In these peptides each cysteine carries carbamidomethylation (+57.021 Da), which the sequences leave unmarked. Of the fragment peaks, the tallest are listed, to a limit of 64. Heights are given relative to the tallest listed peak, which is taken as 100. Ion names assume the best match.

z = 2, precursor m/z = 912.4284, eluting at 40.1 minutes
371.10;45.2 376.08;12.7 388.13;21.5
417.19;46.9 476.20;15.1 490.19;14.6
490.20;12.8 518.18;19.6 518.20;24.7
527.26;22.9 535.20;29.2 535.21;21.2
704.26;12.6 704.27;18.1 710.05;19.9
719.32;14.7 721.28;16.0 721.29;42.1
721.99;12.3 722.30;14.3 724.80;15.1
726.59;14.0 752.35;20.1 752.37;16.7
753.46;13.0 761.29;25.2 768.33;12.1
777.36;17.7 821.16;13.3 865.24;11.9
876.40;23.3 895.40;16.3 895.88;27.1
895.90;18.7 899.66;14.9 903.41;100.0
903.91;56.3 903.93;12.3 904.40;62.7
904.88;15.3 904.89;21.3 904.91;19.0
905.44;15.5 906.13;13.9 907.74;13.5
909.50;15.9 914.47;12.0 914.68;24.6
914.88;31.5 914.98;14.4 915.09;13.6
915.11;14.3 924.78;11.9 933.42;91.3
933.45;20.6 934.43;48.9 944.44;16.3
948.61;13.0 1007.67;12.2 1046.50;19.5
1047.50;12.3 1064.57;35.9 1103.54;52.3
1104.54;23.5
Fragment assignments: {"precursor-H2O++": 903.41, "y10": 933.42, "y12": 1103.54, "y4": 417.19, "b3-NH3": 371.10, "b5": 721.29, "b4": 535.20, "b6-NH3": 761.29, "b4-NH3": 518.20, "y12 isotope": 1104.54, "y9": 876.40, "b3": 388.13, "y11": 1046.50, "b5-NH3": 704.27, "y11 isotope": 1047.50, "y15++": 768.33}
Sequence: QCVFWGIGSDGTVGANR, 99%
Elemental formula: C78H118N24O25S
Calculated monoisotopic mass: 1822.8421 Da
Error: +0.1 ppm

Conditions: Biological source: Euglena gracilis. Conditions of this sample: strain: NIES-48; material: cells; treatment: anaerobic (sealed, dark, no shaking, 2 days); medium: nitrogen-free modified Cramer-Myers medium pH 3.5; extract: K-epsilon-GG ubiquitin remnant peptide enrichment; method: timsTOF HT, 60 min gradient, DDA. The digestion used trypsin. The fragment scans are low resolution (about ±0.5 m/z).